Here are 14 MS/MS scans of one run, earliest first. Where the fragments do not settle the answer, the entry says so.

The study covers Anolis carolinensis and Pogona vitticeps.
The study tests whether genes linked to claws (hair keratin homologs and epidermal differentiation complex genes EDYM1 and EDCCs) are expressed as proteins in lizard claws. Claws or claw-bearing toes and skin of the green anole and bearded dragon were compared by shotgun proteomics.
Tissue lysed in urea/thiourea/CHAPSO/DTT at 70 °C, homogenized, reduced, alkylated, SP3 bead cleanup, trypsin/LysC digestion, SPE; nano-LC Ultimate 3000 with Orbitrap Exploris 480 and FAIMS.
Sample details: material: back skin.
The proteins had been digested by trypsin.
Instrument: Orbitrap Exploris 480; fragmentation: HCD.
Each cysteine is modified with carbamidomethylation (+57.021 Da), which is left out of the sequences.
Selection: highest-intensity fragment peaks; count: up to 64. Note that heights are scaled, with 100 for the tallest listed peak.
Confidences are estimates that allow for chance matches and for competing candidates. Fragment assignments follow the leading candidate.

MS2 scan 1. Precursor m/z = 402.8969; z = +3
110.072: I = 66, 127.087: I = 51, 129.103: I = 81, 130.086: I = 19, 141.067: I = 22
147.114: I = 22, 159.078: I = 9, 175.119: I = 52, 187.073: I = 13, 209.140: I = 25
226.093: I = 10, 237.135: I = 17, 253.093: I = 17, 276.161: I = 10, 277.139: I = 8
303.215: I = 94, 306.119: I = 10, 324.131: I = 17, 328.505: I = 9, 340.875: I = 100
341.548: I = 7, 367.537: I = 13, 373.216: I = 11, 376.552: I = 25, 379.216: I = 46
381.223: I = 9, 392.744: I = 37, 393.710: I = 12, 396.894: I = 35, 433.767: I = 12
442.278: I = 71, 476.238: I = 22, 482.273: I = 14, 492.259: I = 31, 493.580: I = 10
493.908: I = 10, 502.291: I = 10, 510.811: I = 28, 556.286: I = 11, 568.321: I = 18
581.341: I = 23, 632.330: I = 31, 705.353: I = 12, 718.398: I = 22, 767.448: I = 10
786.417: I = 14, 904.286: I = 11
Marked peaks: 110.072 -> imm H, 159.078 -> a(2), 175.119 -> y(1), 187.073 -> b(2), 303.215 -> y(2), 306.119 -> b(3)-H2O, 324.131 -> b(3), 340.875 -> y(8)³⁺, 379.216 -> y(9)³⁺, 392.744 -> y(6)²⁺, 396.894 -> precursor-H2O³⁺, 433.767 -> y(7)-NH3²⁺, 442.278 -> y(7)²⁺, 482.273 -> int LRPD, 502.291 -> y(8)-NH3²⁺, 510.811 -> y(8)²⁺, 568.321 -> y(9)²⁺, 767.448 -> y(6)-NH3
Suggested sequence: ADHVLRPDKR (prob. 95%)
Mods: none; Elemental formula: C51H87N19O15; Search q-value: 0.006; Protein match: Titin (TTN, A0ABM5EUM0); Order not fixed by the main ion series: L5-D8

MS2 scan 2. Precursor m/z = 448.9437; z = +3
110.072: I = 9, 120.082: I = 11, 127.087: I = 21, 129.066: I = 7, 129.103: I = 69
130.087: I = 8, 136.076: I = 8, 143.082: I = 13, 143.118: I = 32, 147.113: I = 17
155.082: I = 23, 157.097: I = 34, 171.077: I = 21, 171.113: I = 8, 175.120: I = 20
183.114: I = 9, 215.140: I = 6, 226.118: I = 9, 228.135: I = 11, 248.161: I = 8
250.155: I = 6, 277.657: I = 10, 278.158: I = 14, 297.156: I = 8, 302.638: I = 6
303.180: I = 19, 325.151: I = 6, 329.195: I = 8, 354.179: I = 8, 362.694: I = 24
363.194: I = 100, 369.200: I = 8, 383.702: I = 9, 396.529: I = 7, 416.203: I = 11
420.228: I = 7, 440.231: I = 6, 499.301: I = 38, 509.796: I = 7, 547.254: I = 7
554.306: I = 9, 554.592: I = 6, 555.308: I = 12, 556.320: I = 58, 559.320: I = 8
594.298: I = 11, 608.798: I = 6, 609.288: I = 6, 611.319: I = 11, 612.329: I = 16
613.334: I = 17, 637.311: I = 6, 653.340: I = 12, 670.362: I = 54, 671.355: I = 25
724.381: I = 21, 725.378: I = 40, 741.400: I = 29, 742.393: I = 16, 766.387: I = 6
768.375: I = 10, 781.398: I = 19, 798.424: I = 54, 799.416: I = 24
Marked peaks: 129.103 -> y(1)-H2O, 130.087 -> y(1)-NH3, 147.113 -> y(1), 248.161 -> y(2), 509.796 -> y(9)²⁺, 559.320 -> y(10)²⁺
Suggested sequence: KVVTEEKIAVTK (prob. 45%)
Another precursor seems to contribute: VGANGPVGAR, charge 2, m/z 449.25; its peaks: 157.097 -> b(2), 175.120 -> y(1), 228.135 -> b(3), 303.180 -> y(3), 499.301 -> y(5), 556.320 -> y(6), 670.362 -> y(7), 741.400 -> y(8), 798.424 -> y(9)

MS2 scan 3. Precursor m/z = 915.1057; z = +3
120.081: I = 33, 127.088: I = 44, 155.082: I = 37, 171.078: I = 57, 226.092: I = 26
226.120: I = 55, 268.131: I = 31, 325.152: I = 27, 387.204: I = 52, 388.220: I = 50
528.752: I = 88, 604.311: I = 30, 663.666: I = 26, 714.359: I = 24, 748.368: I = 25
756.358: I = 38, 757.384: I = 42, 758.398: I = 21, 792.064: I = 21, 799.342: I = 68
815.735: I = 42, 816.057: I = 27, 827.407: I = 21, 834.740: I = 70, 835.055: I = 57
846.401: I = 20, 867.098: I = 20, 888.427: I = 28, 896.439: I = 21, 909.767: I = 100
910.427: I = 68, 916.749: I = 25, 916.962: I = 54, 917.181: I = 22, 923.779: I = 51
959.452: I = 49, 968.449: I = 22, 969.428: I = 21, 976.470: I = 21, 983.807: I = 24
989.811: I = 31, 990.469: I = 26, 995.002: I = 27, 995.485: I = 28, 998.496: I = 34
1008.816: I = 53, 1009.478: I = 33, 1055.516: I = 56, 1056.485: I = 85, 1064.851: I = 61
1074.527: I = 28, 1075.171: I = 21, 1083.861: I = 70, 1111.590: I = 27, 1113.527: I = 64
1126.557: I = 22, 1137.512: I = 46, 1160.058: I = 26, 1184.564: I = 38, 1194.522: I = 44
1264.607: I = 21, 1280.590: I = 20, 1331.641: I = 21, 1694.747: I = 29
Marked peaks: nothing assigned
Suggested sequence: no confident match

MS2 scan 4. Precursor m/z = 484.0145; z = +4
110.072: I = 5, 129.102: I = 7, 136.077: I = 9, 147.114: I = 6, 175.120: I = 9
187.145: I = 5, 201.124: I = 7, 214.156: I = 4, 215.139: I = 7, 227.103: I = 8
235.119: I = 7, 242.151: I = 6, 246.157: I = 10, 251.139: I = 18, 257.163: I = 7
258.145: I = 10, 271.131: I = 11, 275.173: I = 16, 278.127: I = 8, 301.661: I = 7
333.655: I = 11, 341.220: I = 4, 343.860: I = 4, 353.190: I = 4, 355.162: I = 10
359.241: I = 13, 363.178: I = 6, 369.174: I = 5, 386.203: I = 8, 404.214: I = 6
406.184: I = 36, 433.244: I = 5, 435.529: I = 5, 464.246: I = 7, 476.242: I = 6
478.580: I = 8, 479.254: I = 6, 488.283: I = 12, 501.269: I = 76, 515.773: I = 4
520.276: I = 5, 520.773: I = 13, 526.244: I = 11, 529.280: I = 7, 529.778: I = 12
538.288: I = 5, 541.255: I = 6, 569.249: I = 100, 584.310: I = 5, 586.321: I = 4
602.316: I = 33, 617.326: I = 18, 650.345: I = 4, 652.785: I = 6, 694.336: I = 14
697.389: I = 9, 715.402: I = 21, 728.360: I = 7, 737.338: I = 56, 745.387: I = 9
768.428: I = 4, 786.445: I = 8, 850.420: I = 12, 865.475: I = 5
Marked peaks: 110.072 -> imm H, 175.120 -> y(1), 214.156 -> a(2), 242.151 -> b(2), 246.157 -> y(2), 341.220 -> b(3), 359.241 -> y(3), 479.254 -> b(8)-NH3²⁺, 488.283 -> y(4), 529.280 -> b(9)-H2O²⁺, 529.778 -> b(9)-NH3²⁺, 538.288 -> b(9)²⁺, 586.321 -> b(10)-NH3²⁺, 617.326 -> y(5), 650.345 -> b(11)-NH3²⁺, 728.360 -> y(6)-NH3, 745.387 -> y(6)
Suggested sequence: QLVPHRDQTLQEELAR (prob. 99%)
Mods: none; Elemental formula: C82H137N27O27; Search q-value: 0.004; Order not fixed by the main ion series: Q1-L2, P4-T9

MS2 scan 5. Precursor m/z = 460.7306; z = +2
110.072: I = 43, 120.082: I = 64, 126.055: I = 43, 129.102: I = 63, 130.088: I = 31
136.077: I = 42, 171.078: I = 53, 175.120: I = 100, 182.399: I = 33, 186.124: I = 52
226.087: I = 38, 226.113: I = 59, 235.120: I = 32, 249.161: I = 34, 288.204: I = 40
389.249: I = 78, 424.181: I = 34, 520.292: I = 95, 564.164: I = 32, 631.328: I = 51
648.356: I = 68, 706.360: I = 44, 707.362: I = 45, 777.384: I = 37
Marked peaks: 175.120 -> y(1), 288.204 -> y(2), 389.249 -> y(3), 520.292 -> y(4), 631.328 -> y(5)-NH3, 648.356 -> y(5), 777.384 -> y(6)
Suggested sequence: [Acetyl]-TEQMTLR (prob. 98%)
Mods: acetylation on the N-terminus; Elemental formula: C37H65N11O14S; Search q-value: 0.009; Order not fixed by the main ion series: none

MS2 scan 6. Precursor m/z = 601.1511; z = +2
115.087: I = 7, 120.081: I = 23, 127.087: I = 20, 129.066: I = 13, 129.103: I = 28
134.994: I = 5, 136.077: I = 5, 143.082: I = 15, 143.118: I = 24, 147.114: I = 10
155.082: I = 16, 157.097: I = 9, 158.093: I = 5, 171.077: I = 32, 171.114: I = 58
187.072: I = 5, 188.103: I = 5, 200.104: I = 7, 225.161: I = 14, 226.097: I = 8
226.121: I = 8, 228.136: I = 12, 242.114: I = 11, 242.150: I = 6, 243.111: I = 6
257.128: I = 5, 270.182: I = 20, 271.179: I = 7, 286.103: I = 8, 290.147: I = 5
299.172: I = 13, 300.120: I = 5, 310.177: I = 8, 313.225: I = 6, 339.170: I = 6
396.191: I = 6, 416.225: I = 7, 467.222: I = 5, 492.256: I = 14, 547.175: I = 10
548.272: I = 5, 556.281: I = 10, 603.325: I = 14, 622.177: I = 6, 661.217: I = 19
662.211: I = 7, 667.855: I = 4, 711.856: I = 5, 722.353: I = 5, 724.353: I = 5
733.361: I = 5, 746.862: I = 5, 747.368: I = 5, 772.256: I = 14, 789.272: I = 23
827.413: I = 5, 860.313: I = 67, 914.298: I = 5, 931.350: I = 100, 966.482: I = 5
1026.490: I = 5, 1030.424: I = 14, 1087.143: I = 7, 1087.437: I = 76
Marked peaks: nothing assigned
Suggested sequence: no confident match

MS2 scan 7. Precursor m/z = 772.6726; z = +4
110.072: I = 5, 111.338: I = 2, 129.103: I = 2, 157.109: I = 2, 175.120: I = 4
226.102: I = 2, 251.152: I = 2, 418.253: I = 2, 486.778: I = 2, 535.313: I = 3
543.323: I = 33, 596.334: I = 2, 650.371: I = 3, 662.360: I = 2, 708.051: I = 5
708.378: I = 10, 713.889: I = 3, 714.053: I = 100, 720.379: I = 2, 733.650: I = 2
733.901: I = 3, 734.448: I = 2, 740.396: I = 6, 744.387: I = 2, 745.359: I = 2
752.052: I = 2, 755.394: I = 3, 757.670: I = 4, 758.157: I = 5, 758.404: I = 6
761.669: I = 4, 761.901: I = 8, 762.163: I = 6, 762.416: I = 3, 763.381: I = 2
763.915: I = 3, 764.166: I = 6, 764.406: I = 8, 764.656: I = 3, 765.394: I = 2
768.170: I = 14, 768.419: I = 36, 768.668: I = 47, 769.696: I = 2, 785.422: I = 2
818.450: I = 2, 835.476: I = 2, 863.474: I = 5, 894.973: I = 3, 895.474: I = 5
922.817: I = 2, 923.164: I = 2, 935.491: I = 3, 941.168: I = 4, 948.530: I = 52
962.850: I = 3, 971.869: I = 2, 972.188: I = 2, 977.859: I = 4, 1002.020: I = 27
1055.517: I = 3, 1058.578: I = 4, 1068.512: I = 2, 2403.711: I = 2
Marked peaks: nothing assigned
Suggested sequence: unassigned

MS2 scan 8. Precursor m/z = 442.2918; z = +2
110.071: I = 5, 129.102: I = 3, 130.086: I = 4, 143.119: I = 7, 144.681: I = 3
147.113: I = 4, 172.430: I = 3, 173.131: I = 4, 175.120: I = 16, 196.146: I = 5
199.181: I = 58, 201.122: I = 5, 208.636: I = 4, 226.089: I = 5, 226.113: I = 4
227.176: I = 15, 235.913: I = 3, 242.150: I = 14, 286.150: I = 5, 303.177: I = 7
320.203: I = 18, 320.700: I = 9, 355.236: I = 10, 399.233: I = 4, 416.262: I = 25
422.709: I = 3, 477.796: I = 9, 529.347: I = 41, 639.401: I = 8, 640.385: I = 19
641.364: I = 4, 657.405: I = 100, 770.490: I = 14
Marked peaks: 175.120 -> y(1), 199.181 -> a(2), 227.176 -> b(2), 242.150 -> int LQ, 286.150 -> y(2)-NH3, 303.177 -> y(2), 355.236 -> b(3), 399.233 -> y(3)-NH3, 416.262 -> y(3), 529.347 -> y(4), 640.385 -> y(5)-NH3, 657.405 -> y(5), 770.490 -> y(6)
Suggested sequence: LLQILQR (prob. 30%); else ILQLLQR (prob. 30%); else LIQLLQR (prob. 30%)
These differ only by I and L, which have the same mass.

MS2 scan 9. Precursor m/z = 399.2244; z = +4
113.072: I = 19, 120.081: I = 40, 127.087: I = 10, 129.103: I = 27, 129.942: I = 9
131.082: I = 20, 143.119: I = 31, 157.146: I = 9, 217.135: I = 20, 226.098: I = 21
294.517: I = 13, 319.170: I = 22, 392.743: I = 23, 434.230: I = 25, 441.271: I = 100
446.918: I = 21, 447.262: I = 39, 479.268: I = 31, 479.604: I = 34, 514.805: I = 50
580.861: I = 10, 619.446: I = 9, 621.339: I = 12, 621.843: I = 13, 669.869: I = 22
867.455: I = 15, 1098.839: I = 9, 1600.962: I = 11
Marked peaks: 120.081 -> imm F, 131.082 -> a(2), 319.170 -> y(3), 434.230 -> y(7)²⁺, 446.918 -> y(11)³⁺, 447.262 -> y(4), 479.268 -> y(12)³⁺, 479.604 -> y(12)³⁺ isotope, 621.339 -> y(10)²⁺, 621.843 -> y(10)²⁺ isotope, 669.869 -> y(11)²⁺, 867.455 -> y(7)
Suggested sequence: GTPPFKVSWFKGSR (prob. 80%)

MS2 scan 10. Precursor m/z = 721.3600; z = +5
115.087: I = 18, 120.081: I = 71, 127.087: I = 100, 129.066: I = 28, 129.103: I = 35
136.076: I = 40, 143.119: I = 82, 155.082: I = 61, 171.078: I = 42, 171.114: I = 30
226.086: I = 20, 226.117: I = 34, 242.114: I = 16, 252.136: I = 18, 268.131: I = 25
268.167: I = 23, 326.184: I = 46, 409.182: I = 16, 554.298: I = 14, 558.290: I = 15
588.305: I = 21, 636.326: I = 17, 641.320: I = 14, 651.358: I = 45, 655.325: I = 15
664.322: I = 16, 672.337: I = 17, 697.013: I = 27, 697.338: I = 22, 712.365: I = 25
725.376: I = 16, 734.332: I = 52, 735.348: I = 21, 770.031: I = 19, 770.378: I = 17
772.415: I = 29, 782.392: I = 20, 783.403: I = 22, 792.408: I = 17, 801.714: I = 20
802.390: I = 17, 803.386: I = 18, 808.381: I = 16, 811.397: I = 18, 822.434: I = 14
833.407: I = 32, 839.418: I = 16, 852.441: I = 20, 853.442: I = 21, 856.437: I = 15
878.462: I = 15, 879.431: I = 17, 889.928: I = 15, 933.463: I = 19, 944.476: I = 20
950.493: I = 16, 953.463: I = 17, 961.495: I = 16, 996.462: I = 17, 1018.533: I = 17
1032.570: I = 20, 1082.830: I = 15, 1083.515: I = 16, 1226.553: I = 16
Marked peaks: nothing assigned
Suggested sequence: no reliable match

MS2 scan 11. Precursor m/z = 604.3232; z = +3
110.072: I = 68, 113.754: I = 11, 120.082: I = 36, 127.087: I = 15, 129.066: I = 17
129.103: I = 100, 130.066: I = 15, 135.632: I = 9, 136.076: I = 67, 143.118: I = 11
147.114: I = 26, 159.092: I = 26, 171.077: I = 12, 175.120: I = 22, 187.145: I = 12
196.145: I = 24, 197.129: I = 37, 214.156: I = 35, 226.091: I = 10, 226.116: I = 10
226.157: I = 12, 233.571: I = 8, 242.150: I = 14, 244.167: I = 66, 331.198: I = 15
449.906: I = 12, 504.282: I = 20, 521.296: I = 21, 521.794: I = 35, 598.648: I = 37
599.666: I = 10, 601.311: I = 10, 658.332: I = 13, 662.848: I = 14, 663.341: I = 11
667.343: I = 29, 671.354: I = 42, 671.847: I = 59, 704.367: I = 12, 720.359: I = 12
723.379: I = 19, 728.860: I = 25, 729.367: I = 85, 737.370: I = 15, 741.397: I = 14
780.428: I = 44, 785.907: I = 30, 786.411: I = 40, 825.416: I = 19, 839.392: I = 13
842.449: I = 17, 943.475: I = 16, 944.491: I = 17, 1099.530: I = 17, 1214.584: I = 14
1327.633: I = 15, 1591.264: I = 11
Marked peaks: 129.103 -> y(1)-H2O, 147.114 -> y(1), 159.092 -> imm W, 214.156 -> a(2), 226.157 -> y(2)-H2O, 242.150 -> b(2), 244.167 -> y(2), 331.198 -> y(3), 521.296 -> y(9)²⁺, 598.648 -> precursor-NH3³⁺, 662.848 -> y(12)-NH3²⁺, 671.354 -> y(6), 720.359 -> y(13)-NH3²⁺, 728.860 -> y(13)²⁺
Suggested sequence: QLLDGQDTRLPGWSPK (prob. 90%)
Mods: none; Elemental formula: C80H127N23O25; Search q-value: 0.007; Protein match: Keratin, type I cytoskeletal 19-like (LOC110074850, A0ABM5GRU0); Order not fixed by the main ion series: Q1-L2, D4-D7, T8-L10, P11-W13

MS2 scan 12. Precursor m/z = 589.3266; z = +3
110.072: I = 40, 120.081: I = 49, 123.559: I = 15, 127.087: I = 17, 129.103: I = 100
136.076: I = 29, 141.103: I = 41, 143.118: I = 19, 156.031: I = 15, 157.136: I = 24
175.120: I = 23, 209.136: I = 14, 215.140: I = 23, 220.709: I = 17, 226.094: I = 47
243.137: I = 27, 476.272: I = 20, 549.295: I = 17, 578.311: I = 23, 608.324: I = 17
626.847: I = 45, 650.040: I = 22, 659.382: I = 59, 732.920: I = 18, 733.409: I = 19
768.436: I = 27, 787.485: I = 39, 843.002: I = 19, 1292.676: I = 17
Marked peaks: nothing assigned
Suggested sequence: unassigned

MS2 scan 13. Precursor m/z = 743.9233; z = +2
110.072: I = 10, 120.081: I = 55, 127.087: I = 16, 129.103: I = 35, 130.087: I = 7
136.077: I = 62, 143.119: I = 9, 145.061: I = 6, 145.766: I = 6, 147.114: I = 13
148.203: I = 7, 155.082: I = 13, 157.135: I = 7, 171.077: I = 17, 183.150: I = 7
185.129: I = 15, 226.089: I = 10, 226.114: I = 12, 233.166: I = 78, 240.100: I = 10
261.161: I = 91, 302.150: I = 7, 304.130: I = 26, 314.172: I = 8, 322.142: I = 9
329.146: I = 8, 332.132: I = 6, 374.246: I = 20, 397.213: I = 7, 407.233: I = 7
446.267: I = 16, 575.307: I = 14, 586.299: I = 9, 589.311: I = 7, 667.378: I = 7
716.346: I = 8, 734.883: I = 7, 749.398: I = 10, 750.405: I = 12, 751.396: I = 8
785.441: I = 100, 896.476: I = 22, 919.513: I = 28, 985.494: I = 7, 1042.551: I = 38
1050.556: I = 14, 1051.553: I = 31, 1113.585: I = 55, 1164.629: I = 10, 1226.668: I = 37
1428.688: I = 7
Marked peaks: 120.081 -> imm F, 129.103 -> y(1)-H2O, 130.087 -> y(1)-NH3, 147.114 -> y(1), 157.135 -> int LA-CO, 185.129 -> int LA, 233.166 -> a(2), 261.161 -> b(2), 314.172 -> int LAE, 329.146 -> int AEQ, 374.246 -> b(3), 397.213 -> int PLEG, 446.267 -> y(4), 575.307 -> y(5), 785.441 -> y(7), 896.476 -> y(8)-NH3, 1042.551 -> y(9), 1113.585 -> y(10), 1226.668 -> y(11)
Suggested sequence: IFLAEQPLEGLEK (prob. 90%)
Mods: none; Elemental formula: C69H111N15O21; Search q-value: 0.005; Order not fixed by the main ion series: I1-F2, E5-Q6, P7-L8, G10-E12

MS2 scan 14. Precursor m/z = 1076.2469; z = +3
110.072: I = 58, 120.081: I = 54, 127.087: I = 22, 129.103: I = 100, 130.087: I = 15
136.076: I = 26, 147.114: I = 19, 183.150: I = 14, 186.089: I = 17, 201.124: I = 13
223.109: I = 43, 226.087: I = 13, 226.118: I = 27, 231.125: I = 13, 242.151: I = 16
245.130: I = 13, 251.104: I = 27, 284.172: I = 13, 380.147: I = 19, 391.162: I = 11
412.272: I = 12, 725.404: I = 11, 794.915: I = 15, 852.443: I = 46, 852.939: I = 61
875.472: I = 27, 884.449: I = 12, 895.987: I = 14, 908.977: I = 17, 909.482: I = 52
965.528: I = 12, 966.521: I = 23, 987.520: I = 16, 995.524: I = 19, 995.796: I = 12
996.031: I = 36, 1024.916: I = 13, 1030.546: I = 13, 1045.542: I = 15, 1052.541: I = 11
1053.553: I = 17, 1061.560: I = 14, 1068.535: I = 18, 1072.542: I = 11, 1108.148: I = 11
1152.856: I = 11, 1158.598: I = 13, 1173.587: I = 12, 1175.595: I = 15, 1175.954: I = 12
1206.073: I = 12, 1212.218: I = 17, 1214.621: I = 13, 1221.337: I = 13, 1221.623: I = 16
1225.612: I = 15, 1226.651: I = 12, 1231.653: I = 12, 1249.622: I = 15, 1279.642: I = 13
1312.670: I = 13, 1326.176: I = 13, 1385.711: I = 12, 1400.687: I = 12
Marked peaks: nothing assigned
Suggested sequence: none found